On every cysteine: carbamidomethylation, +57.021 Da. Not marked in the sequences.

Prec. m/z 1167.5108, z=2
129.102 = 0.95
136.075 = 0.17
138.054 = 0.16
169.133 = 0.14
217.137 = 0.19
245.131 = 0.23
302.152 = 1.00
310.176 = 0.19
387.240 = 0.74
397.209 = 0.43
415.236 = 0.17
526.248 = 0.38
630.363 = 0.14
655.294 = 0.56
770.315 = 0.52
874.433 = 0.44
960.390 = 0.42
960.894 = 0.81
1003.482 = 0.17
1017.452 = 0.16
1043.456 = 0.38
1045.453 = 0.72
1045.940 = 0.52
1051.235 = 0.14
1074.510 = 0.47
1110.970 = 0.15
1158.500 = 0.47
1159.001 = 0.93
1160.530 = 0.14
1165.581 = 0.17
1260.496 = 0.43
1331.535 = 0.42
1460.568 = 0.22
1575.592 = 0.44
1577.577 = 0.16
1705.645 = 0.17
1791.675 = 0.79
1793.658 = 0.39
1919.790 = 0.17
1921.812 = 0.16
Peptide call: LMGIKSEDEAGCSSVDEESYK
Estimated probability: 99%
Modifications: only the fixed ones | Chemical formula: C95H152N24O40S2 | Monoisotopic mass: 2333.0039 Da | Error: +1.3 ppm | Intensity explained: 85% | Backbone bonds with an ion: 16 of 20 | Protein: Arginine/serine-rich coiled-coil protein 2 (RSRC2, Q7L4I2) | Position in protein: 371-391
Ions assigned:
129.102 = 0.95 y1-H2O
136.075 = 0.17 immonium Y
138.054 = 0.16 none
169.133 = 0.14 none
217.137 = 0.19 a2
245.131 = 0.23 b2
302.152 = 1.00 b3
310.176 = 0.19 y2
387.240 = 0.74 a4
397.209 = 0.43 y3
415.236 = 0.17 b4
526.248 = 0.38 y4
630.363 = 0.14 b6
655.294 = 0.56 y5
770.315 = 0.52 y6
874.433 = 0.44 b8
960.390 = 0.42 y17²⁺
960.894 = 0.81 b18-NH3²⁺
1003.482 = 0.17 b9
1017.452 = 0.16 none
1043.456 = 0.38 y9
1045.453 = 0.72 y19²⁺
1045.940 = 0.52 none
1051.235 = 0.14 none
1074.510 = 0.47 b10
1110.970 = 0.15 y20²⁺
1158.500 = 0.47 prec-H2O²⁺
1159.001 = 0.93 prec-NH3²⁺
1160.530 = 0.14 none
1165.581 = 0.17 none
1260.496 = 0.43 y11
1331.535 = 0.42 y12
1460.568 = 0.22 y13
1575.592 = 0.44 y14
1577.577 = 0.16 none
1705.645 = 0.17 none
1791.675 = 0.79 y16
1793.658 = 0.39 none
1919.790 = 0.17 y17
1921.812 = 0.16 none

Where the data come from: The specimen is from Homo sapiens. Sample details: extract: whole proteome; method: triplex SILAC (light/medium/heavy), basic reversed-phase fractionation, Q Exactive; silac mix: light lenalidomide 1 uM, medium lenalidomide 10 uM, heavy DMSO; fraction: 13. The sample was digested using trypsin. Spectra were acquired by HCD fragmentation.